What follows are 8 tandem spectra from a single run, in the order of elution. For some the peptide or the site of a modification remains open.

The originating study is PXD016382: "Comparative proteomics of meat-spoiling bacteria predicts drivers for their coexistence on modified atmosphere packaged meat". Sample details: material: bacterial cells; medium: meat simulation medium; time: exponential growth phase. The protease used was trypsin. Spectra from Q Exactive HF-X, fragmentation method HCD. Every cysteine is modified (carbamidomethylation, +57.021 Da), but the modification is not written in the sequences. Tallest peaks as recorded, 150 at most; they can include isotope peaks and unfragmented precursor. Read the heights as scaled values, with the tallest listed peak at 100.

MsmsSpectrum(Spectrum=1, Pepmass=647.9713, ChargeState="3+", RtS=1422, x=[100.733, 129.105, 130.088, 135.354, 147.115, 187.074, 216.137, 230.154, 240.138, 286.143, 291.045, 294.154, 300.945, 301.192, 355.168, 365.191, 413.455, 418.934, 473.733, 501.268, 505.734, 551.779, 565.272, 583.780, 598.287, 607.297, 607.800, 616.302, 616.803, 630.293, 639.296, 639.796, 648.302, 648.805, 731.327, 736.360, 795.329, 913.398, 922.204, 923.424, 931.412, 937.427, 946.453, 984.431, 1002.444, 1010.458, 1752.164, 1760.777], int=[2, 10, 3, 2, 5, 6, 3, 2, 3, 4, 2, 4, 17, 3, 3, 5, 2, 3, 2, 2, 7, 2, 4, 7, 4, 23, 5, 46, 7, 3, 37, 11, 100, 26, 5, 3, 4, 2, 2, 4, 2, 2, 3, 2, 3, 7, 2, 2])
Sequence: no reliable match
Precursor neutral mass: 1940.892 Da

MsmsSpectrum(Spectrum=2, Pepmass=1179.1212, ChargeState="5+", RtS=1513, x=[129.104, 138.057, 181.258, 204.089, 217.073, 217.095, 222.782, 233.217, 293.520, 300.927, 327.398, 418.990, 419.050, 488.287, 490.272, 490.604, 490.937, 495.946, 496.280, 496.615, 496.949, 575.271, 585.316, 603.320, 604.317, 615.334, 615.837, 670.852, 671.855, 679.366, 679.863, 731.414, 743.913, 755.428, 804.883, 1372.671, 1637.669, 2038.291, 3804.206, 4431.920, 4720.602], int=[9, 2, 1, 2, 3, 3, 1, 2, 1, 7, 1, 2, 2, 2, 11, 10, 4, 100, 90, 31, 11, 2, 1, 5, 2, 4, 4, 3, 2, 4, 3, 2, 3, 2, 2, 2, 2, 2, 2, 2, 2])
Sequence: none found
Precursor neutral mass: 5890.570 Da

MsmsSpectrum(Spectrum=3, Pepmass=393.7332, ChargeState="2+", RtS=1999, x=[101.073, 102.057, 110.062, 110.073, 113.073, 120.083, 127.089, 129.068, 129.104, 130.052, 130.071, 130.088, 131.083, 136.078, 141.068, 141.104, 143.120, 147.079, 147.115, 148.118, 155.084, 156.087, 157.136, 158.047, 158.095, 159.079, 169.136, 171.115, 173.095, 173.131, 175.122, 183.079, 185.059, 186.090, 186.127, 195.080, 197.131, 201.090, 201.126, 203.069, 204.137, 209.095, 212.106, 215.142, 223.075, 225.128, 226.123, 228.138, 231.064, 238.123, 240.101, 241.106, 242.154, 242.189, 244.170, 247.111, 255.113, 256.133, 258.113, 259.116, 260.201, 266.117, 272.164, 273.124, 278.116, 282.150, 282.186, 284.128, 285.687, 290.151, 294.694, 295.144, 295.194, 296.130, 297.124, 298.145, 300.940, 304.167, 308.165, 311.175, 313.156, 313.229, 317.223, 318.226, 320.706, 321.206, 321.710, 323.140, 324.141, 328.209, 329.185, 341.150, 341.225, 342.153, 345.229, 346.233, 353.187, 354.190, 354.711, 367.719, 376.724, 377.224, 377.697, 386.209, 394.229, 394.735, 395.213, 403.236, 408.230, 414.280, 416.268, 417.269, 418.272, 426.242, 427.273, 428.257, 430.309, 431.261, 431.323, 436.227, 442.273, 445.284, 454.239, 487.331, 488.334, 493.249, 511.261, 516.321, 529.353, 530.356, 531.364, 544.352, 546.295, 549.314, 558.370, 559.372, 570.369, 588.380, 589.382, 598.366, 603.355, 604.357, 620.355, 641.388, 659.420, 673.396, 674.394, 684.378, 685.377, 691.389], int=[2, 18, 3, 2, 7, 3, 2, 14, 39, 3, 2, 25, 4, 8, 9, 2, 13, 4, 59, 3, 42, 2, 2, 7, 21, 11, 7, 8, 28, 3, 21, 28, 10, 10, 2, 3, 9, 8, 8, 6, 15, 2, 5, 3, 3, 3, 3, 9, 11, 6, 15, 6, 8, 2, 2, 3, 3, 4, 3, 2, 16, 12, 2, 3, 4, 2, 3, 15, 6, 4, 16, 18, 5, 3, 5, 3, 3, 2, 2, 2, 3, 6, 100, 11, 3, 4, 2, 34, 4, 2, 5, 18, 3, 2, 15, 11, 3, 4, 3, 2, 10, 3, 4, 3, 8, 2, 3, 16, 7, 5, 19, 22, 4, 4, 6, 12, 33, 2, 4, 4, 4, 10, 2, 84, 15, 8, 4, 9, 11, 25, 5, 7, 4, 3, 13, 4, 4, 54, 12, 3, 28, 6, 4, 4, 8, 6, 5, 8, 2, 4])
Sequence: no confident match
Precursor neutral mass: 785.452 Da

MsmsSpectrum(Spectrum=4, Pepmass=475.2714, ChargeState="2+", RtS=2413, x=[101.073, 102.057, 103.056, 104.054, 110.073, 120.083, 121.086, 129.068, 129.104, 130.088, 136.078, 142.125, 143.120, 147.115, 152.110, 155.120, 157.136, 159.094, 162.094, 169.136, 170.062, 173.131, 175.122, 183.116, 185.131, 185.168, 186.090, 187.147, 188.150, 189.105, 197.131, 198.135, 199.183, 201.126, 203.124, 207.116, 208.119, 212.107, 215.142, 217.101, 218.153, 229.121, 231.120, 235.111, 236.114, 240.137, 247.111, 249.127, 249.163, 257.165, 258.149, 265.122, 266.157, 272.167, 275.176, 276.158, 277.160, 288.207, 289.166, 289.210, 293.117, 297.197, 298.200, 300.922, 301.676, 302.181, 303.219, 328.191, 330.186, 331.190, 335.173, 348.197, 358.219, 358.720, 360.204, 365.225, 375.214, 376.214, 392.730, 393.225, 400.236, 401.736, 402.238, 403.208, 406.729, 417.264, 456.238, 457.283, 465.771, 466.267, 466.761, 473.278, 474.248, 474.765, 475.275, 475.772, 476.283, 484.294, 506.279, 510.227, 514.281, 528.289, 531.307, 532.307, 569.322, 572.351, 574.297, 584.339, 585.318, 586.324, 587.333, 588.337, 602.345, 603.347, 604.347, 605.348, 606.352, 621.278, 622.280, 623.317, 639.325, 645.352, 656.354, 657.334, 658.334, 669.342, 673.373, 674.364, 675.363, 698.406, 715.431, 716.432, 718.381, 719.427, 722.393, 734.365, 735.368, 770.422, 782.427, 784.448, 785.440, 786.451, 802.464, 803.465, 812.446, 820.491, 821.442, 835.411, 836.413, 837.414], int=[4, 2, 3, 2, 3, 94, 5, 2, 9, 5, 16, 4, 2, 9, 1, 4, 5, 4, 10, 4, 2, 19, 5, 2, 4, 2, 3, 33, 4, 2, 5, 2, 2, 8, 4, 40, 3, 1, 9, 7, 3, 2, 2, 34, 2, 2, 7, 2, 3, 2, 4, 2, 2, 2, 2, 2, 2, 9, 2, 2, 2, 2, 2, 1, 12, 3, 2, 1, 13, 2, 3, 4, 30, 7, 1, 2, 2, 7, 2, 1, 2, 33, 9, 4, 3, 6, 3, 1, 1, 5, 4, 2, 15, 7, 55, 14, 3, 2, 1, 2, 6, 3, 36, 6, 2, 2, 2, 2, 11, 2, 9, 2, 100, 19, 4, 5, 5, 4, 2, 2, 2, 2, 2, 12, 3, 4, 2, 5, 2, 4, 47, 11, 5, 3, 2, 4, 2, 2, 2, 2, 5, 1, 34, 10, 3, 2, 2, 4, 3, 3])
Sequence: FSIAKNNR (prob. 75%)
Precursor neutral mass: 948.528 Da
Fragment ions:
- immonium F, 120.083
- immonium F iso1, 121.086
- IA-CO internal, 157.136
- SI-CO internal, 173.131
- y1, 175.122
- SI-H2O internal, 183.116
- IA internal, 185.131
- SI internal, 201.126
- a2, 207.116
- a2 iso1, 208.119
- b2-H2O, 217.101
- b2, 235.111
- b2 iso1, 236.114
- y4 2+, 266.157
- y2, 289.166
- y5 2+, 301.676
- y5 2+ iso1, 302.181
- b3-H2O, 330.186
- b3-H2O iso1, 331.190
- b3, 348.197
- y6 2+, 358.219
- y6 2+ iso1, 358.720
- y7-H2O 2+, 392.730
- y7-NH3 2+, 393.225
- y7 2+, 401.736
- y7 2+ iso1, 402.238
- y3, 403.208
- precursor-H2O 2+, 466.267
- precursor-NH3 2+, 466.761
- y4-NH3, 514.281
- y4, 531.307
- y4 iso1, 532.307
- y5-NH3, 585.318
- y5-NH3 iso1, 586.324
- y5, 602.345
- y5 iso1, 603.347
- y5 iso2, 604.347
- y6-NH3, 698.406
- y6, 715.431
- y6 iso1, 716.432
- y7-H2O, 784.448
- y7-NH3, 785.440
- y7, 802.464
- y7 iso1, 803.465

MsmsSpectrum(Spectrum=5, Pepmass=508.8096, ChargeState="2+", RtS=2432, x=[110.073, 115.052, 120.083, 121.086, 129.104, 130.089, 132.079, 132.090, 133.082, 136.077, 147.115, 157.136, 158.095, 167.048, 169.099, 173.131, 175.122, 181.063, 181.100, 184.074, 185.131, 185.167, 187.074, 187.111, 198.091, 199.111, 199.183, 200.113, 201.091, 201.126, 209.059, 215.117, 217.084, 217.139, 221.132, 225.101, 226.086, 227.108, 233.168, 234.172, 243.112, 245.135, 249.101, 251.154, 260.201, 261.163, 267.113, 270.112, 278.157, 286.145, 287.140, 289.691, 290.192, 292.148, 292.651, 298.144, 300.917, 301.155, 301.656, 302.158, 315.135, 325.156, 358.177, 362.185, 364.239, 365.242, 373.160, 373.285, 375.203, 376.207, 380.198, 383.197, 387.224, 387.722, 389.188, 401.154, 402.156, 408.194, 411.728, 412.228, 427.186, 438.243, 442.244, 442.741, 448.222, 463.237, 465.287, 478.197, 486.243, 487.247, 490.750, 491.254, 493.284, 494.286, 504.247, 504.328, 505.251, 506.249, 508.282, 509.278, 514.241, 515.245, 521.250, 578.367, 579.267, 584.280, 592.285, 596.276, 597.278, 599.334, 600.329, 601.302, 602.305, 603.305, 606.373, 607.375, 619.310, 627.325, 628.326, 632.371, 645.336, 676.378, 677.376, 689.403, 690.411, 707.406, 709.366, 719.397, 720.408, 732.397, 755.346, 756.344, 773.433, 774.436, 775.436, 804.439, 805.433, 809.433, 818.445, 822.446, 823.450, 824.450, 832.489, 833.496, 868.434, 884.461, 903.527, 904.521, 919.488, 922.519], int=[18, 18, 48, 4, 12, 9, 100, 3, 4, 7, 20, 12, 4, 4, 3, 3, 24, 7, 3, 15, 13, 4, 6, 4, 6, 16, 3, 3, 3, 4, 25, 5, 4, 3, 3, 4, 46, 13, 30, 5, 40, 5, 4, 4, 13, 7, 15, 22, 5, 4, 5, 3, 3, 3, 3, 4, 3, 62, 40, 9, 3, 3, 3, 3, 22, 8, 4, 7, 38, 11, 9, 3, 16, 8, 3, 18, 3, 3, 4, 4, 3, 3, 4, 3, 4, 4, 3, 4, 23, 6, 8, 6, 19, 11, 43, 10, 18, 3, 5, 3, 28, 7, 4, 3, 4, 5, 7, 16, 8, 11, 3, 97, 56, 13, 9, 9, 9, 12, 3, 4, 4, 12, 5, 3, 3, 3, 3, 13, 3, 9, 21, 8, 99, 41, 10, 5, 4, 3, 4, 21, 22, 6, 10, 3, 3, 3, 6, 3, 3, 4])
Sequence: IAISGEIVSK (prob. 70%)
Precursor neutral mass: 1015.605 Da
Fragment ions:
- y1-H2O, 129.104
- y1-NH3, 130.089
- y1, 147.115
- a2, 157.136
- b2, 185.131
- y6, 632.371
- y7, 719.397
- y8, 832.489
- y8 iso1, 833.496
- y9, 903.527
Another precursor seems to contribute: LLHELTDVPEAER, 3+, precursor 507.94. Ions: y1 175.122, b3 364.239, y3 375.203, b4 493.284, y4 504.247, y5 601.302, b5 606.373, b7 822.446

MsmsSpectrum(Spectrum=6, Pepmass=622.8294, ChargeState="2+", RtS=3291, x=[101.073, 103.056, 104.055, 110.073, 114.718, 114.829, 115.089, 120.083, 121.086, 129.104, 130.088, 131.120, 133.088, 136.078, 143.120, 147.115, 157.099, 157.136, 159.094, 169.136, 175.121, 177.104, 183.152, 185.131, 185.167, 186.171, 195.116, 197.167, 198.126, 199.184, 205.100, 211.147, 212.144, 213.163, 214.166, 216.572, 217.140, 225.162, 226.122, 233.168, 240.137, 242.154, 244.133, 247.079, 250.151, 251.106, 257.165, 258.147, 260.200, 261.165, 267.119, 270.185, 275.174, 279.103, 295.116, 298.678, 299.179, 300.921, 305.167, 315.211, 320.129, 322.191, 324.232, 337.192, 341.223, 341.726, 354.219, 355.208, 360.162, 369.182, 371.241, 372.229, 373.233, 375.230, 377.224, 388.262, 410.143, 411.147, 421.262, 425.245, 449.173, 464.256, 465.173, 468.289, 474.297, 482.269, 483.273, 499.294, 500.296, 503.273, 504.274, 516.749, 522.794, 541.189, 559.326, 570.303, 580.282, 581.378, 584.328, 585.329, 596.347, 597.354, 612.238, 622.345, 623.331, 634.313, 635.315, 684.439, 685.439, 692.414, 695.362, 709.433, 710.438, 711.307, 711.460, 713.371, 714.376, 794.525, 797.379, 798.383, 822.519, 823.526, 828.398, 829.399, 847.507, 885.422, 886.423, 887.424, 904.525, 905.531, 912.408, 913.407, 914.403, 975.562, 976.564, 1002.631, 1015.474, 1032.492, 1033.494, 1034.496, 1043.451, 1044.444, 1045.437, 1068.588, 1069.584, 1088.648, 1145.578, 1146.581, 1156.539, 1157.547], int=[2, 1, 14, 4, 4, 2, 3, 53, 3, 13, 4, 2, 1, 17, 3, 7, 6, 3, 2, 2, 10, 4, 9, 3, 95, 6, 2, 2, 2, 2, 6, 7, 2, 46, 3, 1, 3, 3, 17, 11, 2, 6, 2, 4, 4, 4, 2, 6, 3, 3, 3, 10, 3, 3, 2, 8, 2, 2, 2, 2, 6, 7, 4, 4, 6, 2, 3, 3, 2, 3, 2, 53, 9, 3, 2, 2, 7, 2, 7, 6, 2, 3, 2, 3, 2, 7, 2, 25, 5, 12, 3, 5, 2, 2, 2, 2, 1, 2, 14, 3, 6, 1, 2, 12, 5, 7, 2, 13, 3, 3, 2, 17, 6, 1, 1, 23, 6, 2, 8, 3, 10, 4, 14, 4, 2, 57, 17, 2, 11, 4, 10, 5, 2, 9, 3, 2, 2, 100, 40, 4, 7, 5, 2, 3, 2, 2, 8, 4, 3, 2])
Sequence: VLFGDEYVFR (prob. 99%)
Elemental formula: C60H85N13O16 | Mass error: +16.5 ppm | Precursor neutral mass: 1243.644 Da | Order not fixed by the main ion series: none
Fragment ions:
- immonium F, 120.083
- immonium F iso1, 121.086
- immonium Y, 136.078
- y1, 175.121
- FG-CO internal, 177.104
- a2, 185.167
- a2 iso1, 186.171
- FG internal, 205.100
- b2, 213.163
- b2 iso1, 214.166
- LF-CO internal, 233.168
- LF internal, 261.165
- y2-NH3, 305.167
- FGD internal, 320.129
- y2, 322.191
- y3, 421.262
- FGDE internal, 449.173
- y8 2+, 516.749
- y4, 584.328
- y4 iso1, 585.329
- y5-H2O, 695.362
- y5, 713.371
- y5 iso1, 714.376
- y6, 828.398
- y6 iso1, 829.399
- y7, 885.422
- y7 iso1, 886.423
- y7 iso2, 887.424
- y8-NH3, 1015.474
- y8, 1032.492
- y8 iso1, 1033.494
- y8 iso2, 1034.496
- y9, 1145.578
- y9 iso1, 1146.581

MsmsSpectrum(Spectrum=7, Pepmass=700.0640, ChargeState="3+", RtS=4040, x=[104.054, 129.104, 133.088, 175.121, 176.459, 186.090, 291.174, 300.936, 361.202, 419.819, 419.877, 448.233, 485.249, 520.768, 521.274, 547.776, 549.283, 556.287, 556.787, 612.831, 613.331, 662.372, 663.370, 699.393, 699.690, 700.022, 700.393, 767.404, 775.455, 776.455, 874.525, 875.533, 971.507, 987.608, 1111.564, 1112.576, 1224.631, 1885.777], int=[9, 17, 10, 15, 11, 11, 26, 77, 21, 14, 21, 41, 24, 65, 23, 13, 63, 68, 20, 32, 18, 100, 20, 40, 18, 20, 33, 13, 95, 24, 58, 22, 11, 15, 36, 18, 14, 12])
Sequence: GGAPLKENMAAALVLLTSWR (prob. 99%)
Elemental formula: C94H156N26O26S | Mass error: +14.1 ppm | Precursor neutral mass: 2097.170 Da | Order not fixed by the main ion series: G1-A3, P4-N8, M9-A10
Fragment ions:
- immonium M, 104.054
- y1, 175.121
- b3, 186.090
- y2, 361.202
- y3, 448.233
- b10 2+, 485.249
- b11 2+, 520.768
- b11 2+ iso1, 521.274
- b12-NH3 2+, 547.776
- y4, 549.283
- b12 2+, 556.287
- b12 2+ iso1, 556.787
- b13 2+, 612.831
- b13 2+ iso1, 613.331
- y5, 662.372
- y5 iso1, 663.370
- b8, 767.404
- y6, 775.455
- y6 iso1, 776.455
- y7, 874.525
- y7 iso1, 875.533
- y8, 987.608
- b12, 1111.564
- b12 iso1, 1112.576

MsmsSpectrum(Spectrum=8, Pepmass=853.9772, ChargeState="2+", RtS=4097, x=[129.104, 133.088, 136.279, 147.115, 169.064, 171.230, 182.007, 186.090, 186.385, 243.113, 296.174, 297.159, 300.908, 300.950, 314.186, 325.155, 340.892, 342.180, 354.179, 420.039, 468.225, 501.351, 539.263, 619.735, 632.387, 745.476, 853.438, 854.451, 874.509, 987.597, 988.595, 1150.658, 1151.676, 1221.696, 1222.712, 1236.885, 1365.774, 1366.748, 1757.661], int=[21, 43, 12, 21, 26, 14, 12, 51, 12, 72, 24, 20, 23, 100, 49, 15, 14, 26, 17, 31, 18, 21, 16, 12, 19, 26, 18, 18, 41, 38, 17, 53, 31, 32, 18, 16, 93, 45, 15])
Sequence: GQGVGSAYLELMQLLK (prob. 99%)
Elemental formula: C76H127N19O23S | Mass error: +19.1 ppm | Precursor neutral mass: 1705.940 Da | Order not fixed by the main ion series: G1-Q2, G5-S6, Q13-L15
Fragment ions:
- y1-H2O, 129.104
- y1, 147.115
- b2-NH3, 169.064
- b2, 186.090
- b3, 243.113
- a4, 314.186
- b4-NH3, 325.155
- b4, 342.180
- b6-H2O, 468.225
- y4, 501.351
- b7-H2O, 539.263
- y5, 632.387
- y6, 745.476
- y7, 874.509
- y8, 987.597
- y8 iso1, 988.595
- y9, 1150.658
- y10, 1221.696
- y12, 1365.774